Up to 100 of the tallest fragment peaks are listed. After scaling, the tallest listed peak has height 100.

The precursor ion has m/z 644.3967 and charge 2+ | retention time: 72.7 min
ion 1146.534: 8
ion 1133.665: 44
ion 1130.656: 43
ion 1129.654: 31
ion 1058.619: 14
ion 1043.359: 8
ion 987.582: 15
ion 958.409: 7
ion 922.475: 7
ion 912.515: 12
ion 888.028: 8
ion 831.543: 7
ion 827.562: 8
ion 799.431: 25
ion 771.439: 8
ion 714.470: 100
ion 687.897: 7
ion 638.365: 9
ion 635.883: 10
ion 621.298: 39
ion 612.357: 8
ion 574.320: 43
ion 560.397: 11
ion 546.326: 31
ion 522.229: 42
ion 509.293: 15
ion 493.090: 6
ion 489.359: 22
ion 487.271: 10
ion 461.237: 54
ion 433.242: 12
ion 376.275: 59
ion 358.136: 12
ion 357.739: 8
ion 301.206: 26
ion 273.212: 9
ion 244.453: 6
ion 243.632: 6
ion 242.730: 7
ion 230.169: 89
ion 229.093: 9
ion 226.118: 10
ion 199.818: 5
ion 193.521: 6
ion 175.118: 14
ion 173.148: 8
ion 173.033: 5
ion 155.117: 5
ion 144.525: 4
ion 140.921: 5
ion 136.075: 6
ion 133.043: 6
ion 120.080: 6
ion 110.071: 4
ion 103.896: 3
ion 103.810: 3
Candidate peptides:
1) [TMT6plex]-AC[Carbamidomethyl]LPQIK[TMT6plex] | firm, 99%
Mods: a TMT 6/10/11-plex tag on the N-terminus, carbamidomethylation on C2 and a TMT 6/10/11-plex tag on K7
Calculated monoisotopic mass: 1286.7786 Da
Precursor error: +0.2 ppm
Cleavages seen: 5 of 6
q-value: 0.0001
Protein's organism: Felis catus
Measured neutral mass: 1286.779 Da
Assignments: y1+ 376.275, y2+ 489.359, y4+ 714.470, y4++ 357.739, y6+ 987.582, b1+ 301.206, b2+ 461.237, b3+ 574.320, b5+ 799.431, b6+ 912.515, a1+ 273.212, a2+ 433.242, a3+ 546.326, a5+ 771.439, precursor-NH3++ 635.883, internal PQ 226.118, immonium C(cam) 133.043, cleaved tag 230.169

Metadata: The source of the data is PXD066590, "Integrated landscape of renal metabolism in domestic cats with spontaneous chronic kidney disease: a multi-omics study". The material is from Felis catus. Experimental condition: material: kidney cortex. The peptides result from digestion with trypsin. For these measurements the instrument was Orbitrap Fusion Lumos.